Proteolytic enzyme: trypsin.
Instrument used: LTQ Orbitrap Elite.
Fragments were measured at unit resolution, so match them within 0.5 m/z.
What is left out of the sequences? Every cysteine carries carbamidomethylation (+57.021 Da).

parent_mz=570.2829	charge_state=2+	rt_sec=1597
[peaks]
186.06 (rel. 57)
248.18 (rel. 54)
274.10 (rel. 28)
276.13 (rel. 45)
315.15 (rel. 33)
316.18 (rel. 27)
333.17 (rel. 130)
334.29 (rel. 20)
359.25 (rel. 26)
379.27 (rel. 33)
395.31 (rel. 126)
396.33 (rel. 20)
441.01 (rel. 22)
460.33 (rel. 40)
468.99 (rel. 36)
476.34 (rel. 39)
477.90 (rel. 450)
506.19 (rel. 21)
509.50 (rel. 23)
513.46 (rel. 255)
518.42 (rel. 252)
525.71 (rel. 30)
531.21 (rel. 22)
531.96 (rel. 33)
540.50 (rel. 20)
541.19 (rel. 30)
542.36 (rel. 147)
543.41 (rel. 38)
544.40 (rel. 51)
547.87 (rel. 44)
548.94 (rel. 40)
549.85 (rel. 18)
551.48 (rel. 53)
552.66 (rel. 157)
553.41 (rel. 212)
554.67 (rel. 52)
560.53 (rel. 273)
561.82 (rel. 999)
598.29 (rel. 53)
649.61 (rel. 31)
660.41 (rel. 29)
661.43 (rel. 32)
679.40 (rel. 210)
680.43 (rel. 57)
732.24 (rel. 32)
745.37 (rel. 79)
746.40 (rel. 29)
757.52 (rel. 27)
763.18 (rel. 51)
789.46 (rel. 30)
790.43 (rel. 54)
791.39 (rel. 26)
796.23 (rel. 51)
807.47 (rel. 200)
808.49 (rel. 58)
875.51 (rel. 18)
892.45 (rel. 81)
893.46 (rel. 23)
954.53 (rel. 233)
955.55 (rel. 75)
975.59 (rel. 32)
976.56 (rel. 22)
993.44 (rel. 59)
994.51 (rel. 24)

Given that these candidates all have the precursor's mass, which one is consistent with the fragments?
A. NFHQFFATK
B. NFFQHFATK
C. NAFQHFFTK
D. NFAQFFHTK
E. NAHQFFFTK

NAFQHFFTK, listed as C. Match counts for b and y ions: 4 for A, 4 for B, 14 for C, 8 for D and 11 for E.

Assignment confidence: 99%
Peak assignments: b2 186.06, y2 248.18, b3-H2O 315.15, b3 333.17, y3 395.31, y3 isotope 396.33, y7++ 477.90, y8++ 513.46, y4 542.36, y4 isotope 543.41, b5 598.29, y5-H2O 661.43, y5 679.40, y5 isotope 680.43, b6 745.37, b6 isotope 746.40, y6-H2O 789.46, y6-NH3 790.43, y6-NH3 isotope 791.39, y6 807.47, y6 isotope 808.49, b7-NH3 875.51, b7 892.45, b7 isotope 893.46, y7 954.53, y7 isotope 955.55, b8 993.44, b8 isotope 994.51